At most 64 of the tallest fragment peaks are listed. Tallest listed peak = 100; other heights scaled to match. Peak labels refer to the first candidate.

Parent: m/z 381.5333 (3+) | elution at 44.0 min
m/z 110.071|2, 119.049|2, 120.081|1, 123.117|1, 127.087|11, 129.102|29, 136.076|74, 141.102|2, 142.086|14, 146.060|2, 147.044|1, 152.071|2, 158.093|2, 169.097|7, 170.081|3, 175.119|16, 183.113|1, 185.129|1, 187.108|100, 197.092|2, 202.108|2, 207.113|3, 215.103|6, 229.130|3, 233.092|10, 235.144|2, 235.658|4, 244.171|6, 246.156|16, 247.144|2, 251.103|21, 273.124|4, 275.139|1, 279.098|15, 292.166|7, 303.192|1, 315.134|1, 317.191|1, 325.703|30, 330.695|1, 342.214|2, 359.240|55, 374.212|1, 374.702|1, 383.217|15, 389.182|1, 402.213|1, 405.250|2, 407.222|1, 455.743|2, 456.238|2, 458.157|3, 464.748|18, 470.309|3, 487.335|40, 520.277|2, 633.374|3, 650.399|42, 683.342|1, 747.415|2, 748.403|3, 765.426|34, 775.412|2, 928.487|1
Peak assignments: 175.119 = y1 +R, 246.156 = y2 +A, 359.240 = y3 +I, 487.335 = y4 +K, 244.171 = y4^2, 650.399 = y5 +Y, 325.703 = y5^2, 765.426 = y6 +D, 383.217 = y6^2, 928.487 = y7 +Y, 464.748 = y7^2, 215.103 = b2 +DV, 158.093 = y1-NH3, 229.130 = y2-NH3, 342.214 = y3-NH3, 470.309 = y4-NH3, 235.658 = y4-NH3^2, 633.374 = y5-NH3, 317.191 = y5-NH3^2, 747.415 = y6-H2O, 748.403 = y6-NH3, 374.212 = y6-H2O^2, 374.702 = y6-NH3^2, 455.743 = y7-H2O^2, 456.238 = y7-NH3^2, 197.092 = b2-H2O, 187.108 = a2, 185.129 = int. IA, 251.103 = int. YD-CO, 279.098 = int. YD, 292.166 = int. YK, 405.250 = int. YKI, 520.277 = int. DYKI, 136.076 = imm Y
Candidates:
1) DVYDYKIAR (confidence 0.99)
PTMs: none | Chemical formula: C52H79N13O16 | Calculated mass: 1141.5768 Da | Mass error: +1.1 ppm | Intensity explained: 82% | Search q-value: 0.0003 | Protein match: RNA polymerase II-associated factor 1 homolog (PAF1, Q8N7H5) | Precursor neutral mass: 1141.578 Da

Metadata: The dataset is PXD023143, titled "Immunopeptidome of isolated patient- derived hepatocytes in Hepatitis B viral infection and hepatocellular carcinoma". The analysed material came from Homo sapiens. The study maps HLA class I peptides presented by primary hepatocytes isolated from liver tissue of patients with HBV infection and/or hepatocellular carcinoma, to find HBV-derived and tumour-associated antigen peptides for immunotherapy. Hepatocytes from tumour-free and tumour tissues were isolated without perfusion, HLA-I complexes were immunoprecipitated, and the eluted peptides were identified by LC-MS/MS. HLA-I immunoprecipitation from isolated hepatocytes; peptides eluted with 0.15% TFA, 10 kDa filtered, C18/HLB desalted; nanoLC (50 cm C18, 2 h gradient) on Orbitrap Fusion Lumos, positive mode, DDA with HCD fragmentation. Conditions of this sample: extract: HLA-I bound peptides (immunoprecipitation). The peptides went into the measurement without being digested by a protease. Precursors were fragmented using HCD; instrument: Orbitrap Fusion Lumos.